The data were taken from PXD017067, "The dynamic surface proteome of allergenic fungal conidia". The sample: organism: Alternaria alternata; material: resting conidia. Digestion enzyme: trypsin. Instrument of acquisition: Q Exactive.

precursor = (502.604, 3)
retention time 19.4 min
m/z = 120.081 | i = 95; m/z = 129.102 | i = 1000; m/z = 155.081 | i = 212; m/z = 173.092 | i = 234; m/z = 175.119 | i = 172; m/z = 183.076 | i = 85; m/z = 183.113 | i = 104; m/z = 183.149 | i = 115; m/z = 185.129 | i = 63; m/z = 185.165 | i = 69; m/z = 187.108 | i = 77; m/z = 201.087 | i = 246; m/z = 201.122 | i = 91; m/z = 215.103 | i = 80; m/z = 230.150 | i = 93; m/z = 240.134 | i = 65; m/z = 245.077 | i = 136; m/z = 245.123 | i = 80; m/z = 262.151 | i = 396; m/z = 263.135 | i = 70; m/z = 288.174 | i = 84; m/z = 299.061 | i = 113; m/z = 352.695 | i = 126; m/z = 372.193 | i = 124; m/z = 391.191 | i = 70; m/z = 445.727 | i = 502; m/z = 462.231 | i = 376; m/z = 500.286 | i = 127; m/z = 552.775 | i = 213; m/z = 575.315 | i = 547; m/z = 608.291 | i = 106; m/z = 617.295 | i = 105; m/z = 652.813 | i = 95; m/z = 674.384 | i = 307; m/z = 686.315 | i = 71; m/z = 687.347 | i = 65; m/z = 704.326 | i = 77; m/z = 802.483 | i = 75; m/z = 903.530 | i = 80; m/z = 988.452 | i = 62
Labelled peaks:
mz,ion
175.119,y1
245.123,y2-NH3
262.151,y2
391.191,y3
462.231,y4
575.315,y5
674.384,y6
686.315,b6-H2O
704.326,b6
802.483,y7
903.530,y8
Match: KVDEMTKVIAESR
Match confidence: 0.99
Modifications: none
Chemical formula: C63H112N18O22S
Bonds covered: 8 of 12
Protein match: 60S ribosomal protein L36 (AA0117_g7793, A0A177DP75)
Position in protein: 90-102
Order not fixed by the main ion series: K1-M5